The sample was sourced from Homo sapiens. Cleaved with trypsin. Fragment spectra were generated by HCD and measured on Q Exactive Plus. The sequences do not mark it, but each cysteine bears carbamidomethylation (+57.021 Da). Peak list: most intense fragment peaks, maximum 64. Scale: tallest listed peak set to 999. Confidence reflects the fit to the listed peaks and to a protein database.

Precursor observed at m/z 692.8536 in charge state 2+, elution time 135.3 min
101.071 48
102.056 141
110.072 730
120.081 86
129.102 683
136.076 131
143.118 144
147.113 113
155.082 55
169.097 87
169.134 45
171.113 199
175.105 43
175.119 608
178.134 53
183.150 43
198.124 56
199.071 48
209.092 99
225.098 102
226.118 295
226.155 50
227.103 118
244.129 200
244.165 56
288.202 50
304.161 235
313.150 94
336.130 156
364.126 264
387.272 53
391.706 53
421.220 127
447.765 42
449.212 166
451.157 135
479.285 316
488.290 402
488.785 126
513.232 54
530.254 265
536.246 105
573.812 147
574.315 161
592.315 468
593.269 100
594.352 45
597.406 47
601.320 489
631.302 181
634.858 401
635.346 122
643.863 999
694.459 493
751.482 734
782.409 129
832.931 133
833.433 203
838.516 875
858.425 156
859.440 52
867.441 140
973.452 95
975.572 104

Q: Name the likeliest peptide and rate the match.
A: LS[+79.9663]EHSGPPIVIR, 99%

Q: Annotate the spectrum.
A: 102.056 = imm(E), 110.072 = imm(H), 155.082 = internal GP, 175.119 = y1, 225.098 = internal HS, 288.202 = y2, 387.272 = y3, 449.212 = b4-H3PO4, 479.285 = y9-H2O++, 488.290 = y9++, 536.246 = b5-H3PO4, 593.269 = b6-H3PO4, 597.406 = y5, 643.863 = precursor-H3PO4++, 694.459 = y6, 751.482 = y7, 838.516 = y8, 975.572 = y9

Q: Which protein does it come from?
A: Uncharacterized protein C15orf39 (C15orf39, Q6ZRI6), residues 454 to 465.

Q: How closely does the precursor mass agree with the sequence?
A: m/z calculated: 692.8529. Resulting error: +1.1 ppm.

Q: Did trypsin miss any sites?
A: Count: 0.